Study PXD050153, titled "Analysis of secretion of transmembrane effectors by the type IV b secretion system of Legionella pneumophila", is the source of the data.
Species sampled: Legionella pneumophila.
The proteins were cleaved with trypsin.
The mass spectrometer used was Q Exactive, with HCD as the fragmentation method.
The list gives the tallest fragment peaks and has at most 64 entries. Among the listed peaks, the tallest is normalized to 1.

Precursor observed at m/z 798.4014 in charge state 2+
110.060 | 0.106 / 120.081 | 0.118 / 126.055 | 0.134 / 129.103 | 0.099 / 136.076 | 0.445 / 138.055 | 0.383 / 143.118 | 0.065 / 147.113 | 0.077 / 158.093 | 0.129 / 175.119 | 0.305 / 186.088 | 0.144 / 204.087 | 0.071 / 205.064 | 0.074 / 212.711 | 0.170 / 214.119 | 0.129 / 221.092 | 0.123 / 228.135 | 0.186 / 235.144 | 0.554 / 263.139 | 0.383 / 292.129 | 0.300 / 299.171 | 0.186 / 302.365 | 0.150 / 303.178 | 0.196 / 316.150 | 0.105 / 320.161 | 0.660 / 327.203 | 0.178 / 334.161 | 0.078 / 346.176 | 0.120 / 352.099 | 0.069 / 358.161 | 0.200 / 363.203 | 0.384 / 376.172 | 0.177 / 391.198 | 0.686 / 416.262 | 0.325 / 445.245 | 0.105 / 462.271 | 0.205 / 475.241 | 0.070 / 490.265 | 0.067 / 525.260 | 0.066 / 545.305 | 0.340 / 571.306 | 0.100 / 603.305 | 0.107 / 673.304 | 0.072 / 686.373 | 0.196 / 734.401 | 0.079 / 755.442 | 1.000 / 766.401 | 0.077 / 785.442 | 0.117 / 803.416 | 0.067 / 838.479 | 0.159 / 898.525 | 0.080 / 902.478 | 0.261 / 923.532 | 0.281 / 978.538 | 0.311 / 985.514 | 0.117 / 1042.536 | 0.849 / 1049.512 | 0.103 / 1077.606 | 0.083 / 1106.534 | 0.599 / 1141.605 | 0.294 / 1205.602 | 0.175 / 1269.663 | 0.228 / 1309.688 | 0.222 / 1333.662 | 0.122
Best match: VYGAVGM[Oxidation]M[Oxidation]PIELQR
Estimated probability: 99%
Next best: -
Mods: oxidation on M7 and oxidation on M8; Chemical formula: C69H114N18O21S2; Backbone bonds with an ion: 11 of 13; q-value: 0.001; Source protein: Probable sphingosine-1-phosphate lyase (lpg2176, Q5ZTI6); Location: 543-556; Protein's organism: Legionella pneumophila; Observed mass: 1594.788 Da
Assigned peaks: 136.08: Y immonium; 158.09: y1-NH3; 175.12: y1; 205.06: GM[Oxidation] internal; 221.09: YG internal; 228.14: GAV internal; 235.14: a2; 263.14: b2; 292.13: YGA internal; 303.18: y2; 320.16: b3; 352.10: GM[Oxidation]M[Oxidation] internal; 363.20: a4; 391.20: b4; 416.26: y3; 462.27: a5; 490.27: b5; 525.26: y8 2+; 545.31: y4; 571.31: y10-CH4SO 2+; 603.31: y10 2+; 755.44: y6; 766.40: precursor-CH4SO 2+; 838.48: y7-CH4SO; 902.48: y7; 985.51: y8-CH4SO; 1042.54: y9-CH4SO; 1049.51: y8; 1106.53: y9; 1141.61: y10-CH4SO; 1205.60: y10; 1269.66: y12-CH4SO; 1333.66: y12